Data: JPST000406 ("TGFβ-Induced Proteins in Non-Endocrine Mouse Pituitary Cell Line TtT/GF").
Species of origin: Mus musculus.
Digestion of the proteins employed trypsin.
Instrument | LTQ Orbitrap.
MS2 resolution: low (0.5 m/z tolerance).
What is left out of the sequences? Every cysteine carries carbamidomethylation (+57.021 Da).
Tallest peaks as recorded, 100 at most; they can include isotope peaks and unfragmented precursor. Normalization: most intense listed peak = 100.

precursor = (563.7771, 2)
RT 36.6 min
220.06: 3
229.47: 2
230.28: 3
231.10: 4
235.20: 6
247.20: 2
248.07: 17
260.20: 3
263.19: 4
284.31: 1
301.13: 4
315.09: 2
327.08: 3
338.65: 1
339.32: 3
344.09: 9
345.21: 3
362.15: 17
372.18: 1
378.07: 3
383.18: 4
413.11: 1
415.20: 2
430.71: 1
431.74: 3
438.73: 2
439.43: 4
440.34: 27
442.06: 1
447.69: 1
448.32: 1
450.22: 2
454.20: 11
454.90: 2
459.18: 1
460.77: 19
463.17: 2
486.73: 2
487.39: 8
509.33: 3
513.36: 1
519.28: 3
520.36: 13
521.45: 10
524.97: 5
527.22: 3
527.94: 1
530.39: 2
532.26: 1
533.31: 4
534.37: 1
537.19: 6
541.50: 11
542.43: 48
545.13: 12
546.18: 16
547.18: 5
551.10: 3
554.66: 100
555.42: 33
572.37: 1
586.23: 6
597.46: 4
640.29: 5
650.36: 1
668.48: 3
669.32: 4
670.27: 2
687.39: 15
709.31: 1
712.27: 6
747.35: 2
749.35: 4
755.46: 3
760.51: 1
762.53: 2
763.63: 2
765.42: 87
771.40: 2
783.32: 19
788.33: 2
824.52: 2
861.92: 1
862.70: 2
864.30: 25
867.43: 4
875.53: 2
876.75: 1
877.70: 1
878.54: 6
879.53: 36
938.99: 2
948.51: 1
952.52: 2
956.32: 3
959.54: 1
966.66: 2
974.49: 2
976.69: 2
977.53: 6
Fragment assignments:
  339.32 y3 +SVK(+6.02)
  440.34 y4 +T
  668.48 y6 +LD
  765.42 y7 +P
  879.53 y8 +N
  248.07 b2 +CS
  362.15 b3 +N
  687.39 b6 +PLD
  875.53 b8 +TS
  235.20 y2-17
  344.09 b3-18
  669.32 b6-18
  220.06 a2
  554.66 prec-18^2+
ID: CSNPLDTSVK(+6.02), probability 0.99
Formula: C39[13C]6H77N13O18S | Calculated mass: 1125.5432 Da | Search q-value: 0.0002 | Observed mass: 1125.540 Da | Stretches of unproven order: C1-S2, L5-D6, V9-K10